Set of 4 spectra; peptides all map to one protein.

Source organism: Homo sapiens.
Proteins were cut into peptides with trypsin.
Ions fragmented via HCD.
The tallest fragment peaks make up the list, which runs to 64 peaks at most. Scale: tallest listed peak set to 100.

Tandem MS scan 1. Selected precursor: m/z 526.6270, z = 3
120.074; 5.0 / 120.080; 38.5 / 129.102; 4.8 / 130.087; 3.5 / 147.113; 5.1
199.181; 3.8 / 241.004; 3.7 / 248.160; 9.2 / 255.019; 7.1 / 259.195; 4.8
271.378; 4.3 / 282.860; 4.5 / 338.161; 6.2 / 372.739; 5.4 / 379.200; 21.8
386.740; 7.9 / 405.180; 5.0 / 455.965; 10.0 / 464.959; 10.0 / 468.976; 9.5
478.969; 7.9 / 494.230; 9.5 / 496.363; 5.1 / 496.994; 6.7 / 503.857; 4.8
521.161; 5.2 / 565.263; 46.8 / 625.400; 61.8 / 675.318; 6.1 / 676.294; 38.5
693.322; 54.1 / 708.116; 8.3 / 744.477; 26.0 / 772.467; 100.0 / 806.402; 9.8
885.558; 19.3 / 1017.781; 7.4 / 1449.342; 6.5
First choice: IRIIEFLQADMTK
Assignment confidence: firm
Explained peaks: {"772.467": "b6", "625.400": "b5", "693.322": "y6", "565.263": "y5", "120.080": "imm(F)", "676.294": "y6-NH3", "744.477": "a6", "379.200": "y3", "885.558": "b7", "806.402": "y7", "494.230": "y4", "248.160": "y2", "386.740": "b6 2+", "338.161": "y6-H2O 2+", "675.318": "y6-H2O", "496.363": "b4", "147.113": "y1", "129.102": "y1-H2O", "130.087": "y1-NH3"}

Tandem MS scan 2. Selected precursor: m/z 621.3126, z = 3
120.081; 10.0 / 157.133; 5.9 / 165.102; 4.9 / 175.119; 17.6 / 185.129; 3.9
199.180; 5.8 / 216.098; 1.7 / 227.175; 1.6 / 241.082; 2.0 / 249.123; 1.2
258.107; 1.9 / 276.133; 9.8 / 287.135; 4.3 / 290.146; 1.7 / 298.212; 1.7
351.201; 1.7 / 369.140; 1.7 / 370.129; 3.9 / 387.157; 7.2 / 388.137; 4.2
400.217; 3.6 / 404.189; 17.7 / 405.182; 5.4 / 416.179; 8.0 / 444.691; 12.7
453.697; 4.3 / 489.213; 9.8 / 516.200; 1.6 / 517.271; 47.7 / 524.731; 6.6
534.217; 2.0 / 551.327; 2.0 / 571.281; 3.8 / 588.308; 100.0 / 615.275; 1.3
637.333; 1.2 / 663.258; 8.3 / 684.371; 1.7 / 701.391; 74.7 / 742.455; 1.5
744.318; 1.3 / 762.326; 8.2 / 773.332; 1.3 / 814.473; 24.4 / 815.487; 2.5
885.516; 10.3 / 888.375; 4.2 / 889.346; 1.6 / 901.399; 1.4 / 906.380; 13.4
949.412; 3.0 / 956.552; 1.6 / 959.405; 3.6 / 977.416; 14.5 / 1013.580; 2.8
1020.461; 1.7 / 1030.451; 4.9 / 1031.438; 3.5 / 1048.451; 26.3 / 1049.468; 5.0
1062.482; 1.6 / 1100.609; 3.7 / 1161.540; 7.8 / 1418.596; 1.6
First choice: FQEEEVSGAALLALNDR
Assignment confidence: firm
Explained peaks: {"588.308": "y5", "701.391": "y6", "517.271": "y4", "1048.451": "b10", "814.473": "y7", "404.189": "y3", "175.119": "y1", "977.416": "b9", "906.380": "b8", "885.516": "y8", "120.081": "imm(F)", "276.133": "b2", "663.258": "b5", "762.326": "b6", "1161.540": "b11", "387.157": "y3-NH3", "157.133": "int(AL-CO)", "199.180": "int(LL-CO)", "405.182": "b3", "1030.451": "b10-H2O", "287.135": "int(SGAA)", "388.137": "int(EEE)", "888.375": "b8-H2O", "185.129": "int(AL)", "571.281": "y5-NH3", "1100.609": "y11", "959.405": "b9-H2O", "1031.438": "b10-NH3", "1013.580": "y10", "534.217": "b4", "258.107": "int(QE)", "1020.461": "a10", "351.201": "y6 2+", "216.098": "int(SGA)", "290.146": "y2", "298.212": "int(ALL)", "684.371": "y6-NH3", "889.346": "b8-NH3", "956.552": "y9", "227.175": "int(LL)", "516.200": "b4-H2O", "744.318": "b6-H2O"}

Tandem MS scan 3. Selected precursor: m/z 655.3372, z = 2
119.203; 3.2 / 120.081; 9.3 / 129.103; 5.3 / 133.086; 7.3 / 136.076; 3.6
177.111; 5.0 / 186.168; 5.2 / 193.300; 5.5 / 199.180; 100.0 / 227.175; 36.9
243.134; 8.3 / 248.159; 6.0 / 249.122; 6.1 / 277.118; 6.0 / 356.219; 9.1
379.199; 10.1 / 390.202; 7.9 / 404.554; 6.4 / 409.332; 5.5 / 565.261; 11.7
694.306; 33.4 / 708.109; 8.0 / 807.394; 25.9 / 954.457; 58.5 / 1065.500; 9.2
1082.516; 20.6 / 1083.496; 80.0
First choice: IIEFLQ[+0.9840]ADMTK
Assignment confidence: firm
Explained peaks: {"199.180": "a2", "1083.496": "y9", "954.457": "y8", "227.175": "b2", "694.306": "y6", "807.394": "y7", "565.261": "y5", "379.199": "y3", "120.081": "imm(F)", "1065.500": "y9-H2O", "356.219": "b3", "243.134": "int(IE)", "390.202": "int(IEF)", "249.122": "int(EF-CO)", "277.118": "int(EF)", "248.159": "y2", "129.103": "y1-H2O"}

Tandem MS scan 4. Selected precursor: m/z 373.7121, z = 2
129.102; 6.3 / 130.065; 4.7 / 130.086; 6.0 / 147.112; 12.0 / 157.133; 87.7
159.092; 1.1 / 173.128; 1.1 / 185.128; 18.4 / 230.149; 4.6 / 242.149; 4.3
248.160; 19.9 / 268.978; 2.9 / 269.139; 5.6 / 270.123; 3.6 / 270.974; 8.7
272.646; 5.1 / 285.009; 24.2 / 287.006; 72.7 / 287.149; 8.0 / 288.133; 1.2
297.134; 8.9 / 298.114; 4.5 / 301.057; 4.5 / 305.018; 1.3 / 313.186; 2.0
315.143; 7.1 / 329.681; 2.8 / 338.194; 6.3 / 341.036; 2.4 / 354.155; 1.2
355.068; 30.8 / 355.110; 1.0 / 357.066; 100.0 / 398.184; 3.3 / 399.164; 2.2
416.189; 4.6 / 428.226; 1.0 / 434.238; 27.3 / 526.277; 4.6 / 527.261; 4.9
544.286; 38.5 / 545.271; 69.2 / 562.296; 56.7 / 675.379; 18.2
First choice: ALQWTK
Assignment confidence: firm
Explained peaks: {"157.133": "a2", "545.271": "y4-NH3", "562.296": "y4", "544.286": "y4-H2O", "434.238": "y3", "248.160": "y2", "185.128": "b2", "675.379": "y5", "147.112": "y1", "287.149": "int(QW-CO)", "315.143": "int(QW)", "338.194": "y5 2+", "129.102": "y1-H2O", "130.086": "y1-NH3", "272.646": "y4-H2O 2+", "416.189": "int(QWT)", "230.149": "y2-H2O", "242.149": "int(LQ)", "270.123": "int(WT-H2O)", "329.681": "y5-NH3 2+", "313.186": "b3", "288.133": "int(WT)", "159.092": "imm(W)", "428.226": "int(LQW)"}

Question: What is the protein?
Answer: Sterile alpha motif domain-containing protein 3 (SAMD3, Q8N6K7).

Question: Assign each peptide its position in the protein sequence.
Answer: FQEEEVSGAALLALNDR (25-41), ALQWTK (140-145), IRIIEFLQADMTK (172-184), IIEFLQADMTK (174-184).

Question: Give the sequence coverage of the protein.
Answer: 7% coverage, from 36 of 520 residues.